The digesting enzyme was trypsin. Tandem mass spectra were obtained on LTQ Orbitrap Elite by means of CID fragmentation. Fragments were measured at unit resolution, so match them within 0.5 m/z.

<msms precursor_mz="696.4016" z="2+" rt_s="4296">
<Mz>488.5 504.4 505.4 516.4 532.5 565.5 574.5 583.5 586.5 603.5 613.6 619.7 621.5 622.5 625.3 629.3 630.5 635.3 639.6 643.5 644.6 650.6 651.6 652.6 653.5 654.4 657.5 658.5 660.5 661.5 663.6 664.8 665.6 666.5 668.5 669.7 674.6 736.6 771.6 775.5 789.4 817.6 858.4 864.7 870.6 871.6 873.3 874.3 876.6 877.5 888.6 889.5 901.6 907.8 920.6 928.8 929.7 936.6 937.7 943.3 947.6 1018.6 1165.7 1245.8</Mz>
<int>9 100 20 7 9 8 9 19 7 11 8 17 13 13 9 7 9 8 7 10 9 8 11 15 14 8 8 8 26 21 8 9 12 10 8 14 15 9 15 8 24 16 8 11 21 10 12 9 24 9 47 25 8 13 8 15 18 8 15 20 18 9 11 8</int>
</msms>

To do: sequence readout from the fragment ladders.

Precursor m/z = 696.4016, charge = 2+, neutral mass = 1390.789 Da.

In the y series, reading runs from the C-terminus and begins at water plus a proton (19.018):
y? 504.4: +485.4 = an unassigned stretch
y? 603.5: +99.1 = V
y? 660.5: +57.0 = G
y? 876.6: +216.1 = possibly D + T, or E + S (order not shown)
y? 947.6: +71.0 = A
y? 1018.6: +71.0 = A
y? 1165.7: +147.1 = F
Spacing between the final y ion and MH+: 226.1 = possibly E + P, or L/I + L/I (order not shown)

b series, N-terminal residue first, counted from a proton (1.007):
b? 516.4: +515.4 = an unassigned stretch
b? 888.6: +372.2 = maybe W + W
b? 1245.8: +357.2 = an unassigned stretch
What is left from the last b ion to MH+ less water: 128.0 = K/Q

These singly charged ions give only part of the sequence: [gap 226.1]FAA[gap 216.1]GV[gap 357.2](K/Q).

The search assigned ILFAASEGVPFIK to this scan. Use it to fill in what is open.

226.1: IL, 226.168 by calculation
216.1: SE, 216.075 by calculation
357.2: PFI, 357.205 by calculation
Whole peptide: calculated 1390.786 Da, measured 1390.789.

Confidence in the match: 99%
Fragment matches:
504.4 y4
603.5 y5
660.5 y6
876.6 y8
947.6 y9
1018.6 y10
1165.7 y11
583.5 y11(2+)
516.4 b5
888.6 b9
1245.8 b12
586.5 y5-NH3
870.6 b9-H2O
488.5 a5
789.4 b8 or y7
505.4 y4+i
871.6 b9-H2O+i
877.5 y8+i
889.5 b9+i